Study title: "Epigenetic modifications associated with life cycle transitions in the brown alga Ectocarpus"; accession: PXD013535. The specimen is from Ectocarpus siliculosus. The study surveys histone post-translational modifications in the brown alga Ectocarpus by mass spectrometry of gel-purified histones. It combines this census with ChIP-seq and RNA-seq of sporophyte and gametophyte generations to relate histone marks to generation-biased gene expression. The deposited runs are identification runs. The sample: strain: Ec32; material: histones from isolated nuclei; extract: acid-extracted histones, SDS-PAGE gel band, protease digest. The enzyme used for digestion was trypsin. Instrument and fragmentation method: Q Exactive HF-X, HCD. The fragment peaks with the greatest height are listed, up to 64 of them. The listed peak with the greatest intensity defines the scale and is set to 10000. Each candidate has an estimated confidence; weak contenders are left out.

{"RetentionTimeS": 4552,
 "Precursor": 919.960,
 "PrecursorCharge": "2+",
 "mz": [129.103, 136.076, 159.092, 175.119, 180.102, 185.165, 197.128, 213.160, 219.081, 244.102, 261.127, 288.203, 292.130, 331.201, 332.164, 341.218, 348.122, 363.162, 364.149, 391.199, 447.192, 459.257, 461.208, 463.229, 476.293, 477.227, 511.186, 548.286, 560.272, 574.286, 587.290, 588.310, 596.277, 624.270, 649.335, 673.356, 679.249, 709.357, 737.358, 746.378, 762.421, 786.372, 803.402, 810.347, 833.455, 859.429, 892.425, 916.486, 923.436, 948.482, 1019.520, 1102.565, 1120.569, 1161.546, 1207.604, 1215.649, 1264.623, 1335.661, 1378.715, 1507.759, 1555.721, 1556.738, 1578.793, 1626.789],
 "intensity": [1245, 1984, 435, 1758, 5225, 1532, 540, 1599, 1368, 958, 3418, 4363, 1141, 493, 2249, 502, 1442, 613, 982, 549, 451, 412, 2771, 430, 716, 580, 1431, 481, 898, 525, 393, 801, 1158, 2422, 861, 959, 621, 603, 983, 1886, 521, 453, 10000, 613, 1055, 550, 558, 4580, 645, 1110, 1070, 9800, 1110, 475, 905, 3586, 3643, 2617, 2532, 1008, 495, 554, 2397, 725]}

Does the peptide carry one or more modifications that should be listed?
Yes, it is modified: oxidation on M2 and methylation on D14.

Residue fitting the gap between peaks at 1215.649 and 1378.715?
The gap is 163.066, which matches tyrosine (Y), residue mass 163.063.

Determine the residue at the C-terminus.
The residue is arginine (R).

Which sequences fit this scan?
IM(+15.99)AEYIWIGGSGQD(+14.02)LR
Conf.: firm

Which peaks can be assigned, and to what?
136.076 (immonium Y), 159.092 (immonium W), 175.119 (y1), 197.128 (b2-CH4SO), 219.081 (internal M(+15.99)A), 261.127 (b2), 288.203 (y2), 332.164 (b3), 348.122 (internal M(+15.99)AE), 364.149 (internal AEY), 461.208 (b4), 511.186 (internal M(+15.99)AEY), 560.272 (b5-CH4SO), 596.277 (a5), 624.270 (b5), 673.356 (b6-CH4SO), 709.357 (a6), 737.358 (b6), 746.378 (y7), 786.372 (y8-NH3), 803.402 (y8), 916.486 (y9), 923.436 (b7), 1102.565 (y10), 1215.649 (y11), 1378.715 (y12), 1507.759 (y13), 1578.793 (y14)

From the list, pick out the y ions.
y1, y2, y7, y8, y9, y10, y11, y12, y13 and y14.

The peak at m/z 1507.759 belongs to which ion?
That's y13 at m/z 1507.759, in other words the last 13 residues (EYIWIGGSGQDLR), charge 1+.

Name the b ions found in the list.
b2, b3, b4, b5, b6 and b7.

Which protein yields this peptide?
Glutamine synthetase (Esi_0188_0004, D7FPA6), residues 29 to 44.